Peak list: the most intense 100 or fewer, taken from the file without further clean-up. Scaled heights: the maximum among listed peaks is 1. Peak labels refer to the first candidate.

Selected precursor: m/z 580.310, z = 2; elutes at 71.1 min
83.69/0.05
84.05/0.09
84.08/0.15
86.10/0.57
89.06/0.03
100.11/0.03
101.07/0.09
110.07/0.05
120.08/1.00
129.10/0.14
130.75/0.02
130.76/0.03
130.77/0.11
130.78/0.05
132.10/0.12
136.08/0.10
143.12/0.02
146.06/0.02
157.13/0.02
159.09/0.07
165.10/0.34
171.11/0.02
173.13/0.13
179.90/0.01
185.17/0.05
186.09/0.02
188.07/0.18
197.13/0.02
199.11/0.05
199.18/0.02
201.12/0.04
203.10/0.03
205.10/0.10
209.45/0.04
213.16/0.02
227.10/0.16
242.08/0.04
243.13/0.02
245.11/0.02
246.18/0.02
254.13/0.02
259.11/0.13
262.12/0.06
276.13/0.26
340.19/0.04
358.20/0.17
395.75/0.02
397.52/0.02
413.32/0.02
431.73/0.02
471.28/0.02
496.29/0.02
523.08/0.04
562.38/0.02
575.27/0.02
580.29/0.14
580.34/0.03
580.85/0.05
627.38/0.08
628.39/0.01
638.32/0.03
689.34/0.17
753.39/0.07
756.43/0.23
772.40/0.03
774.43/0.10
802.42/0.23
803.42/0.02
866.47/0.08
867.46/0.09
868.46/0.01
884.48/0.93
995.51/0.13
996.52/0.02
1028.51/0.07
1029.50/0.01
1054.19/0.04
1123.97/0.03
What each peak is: 84.05 -> immonium E-H2O, 86.10 -> immonium L/I, 101.07 -> immonium Q, 120.08 -> immonium F, 132.10 -> y1, 199.11 -> int. PE-CO, 227.10 -> int. PE, 243.13 -> y2-H2O, 259.11 -> b2-NH3, 276.13 -> b2, 340.19 -> y3-H2O, 358.20 -> y3, 471.28 -> y4, 496.29 -> int. ERLP, 627.38 -> y5, 628.39 -> y5 iso1, 689.34 -> b5, 756.43 -> y6, 774.43 -> a6, 802.42 -> b6, 803.42 -> b6 iso1, 866.47 -> y7-H2O, 867.46 -> y7-NH3, 868.46 -> y7-NH3 iso1, 884.48 -> y7, 995.51 -> y8-NH3, 996.52 -> y8-NH3 iso1, 1028.51 -> b8, 1029.50 -> b8 iso1
Peptide call: FQQERLPEI, 0.99
Chemical formula: C52H82N14O16; Calculated mass: 1158.6033 Da; Bonds covered: 6 of 8; From protein: Spectrin alpha chain, erythrocytic 1 (SPTA1, P02549); Neutral mass: 1158.605 Da

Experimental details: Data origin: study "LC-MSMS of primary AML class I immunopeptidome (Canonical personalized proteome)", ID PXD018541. Sample source (organism): Homo sapiens. About 98 million thawed leukemic blasts were snap-frozen. MHC class I peptides were immunopurified and analysed by label-free LC-MS/MS on a Q Exactive HF, mostly in two technical replicates per sample. Conditions of this sample: material: leukemic blasts; clinical group: acute myeloid leukemia; extract: MHC class I peptides. The peptides went into the measurement without being digested by a protease. Instrument = Q Exactive HF.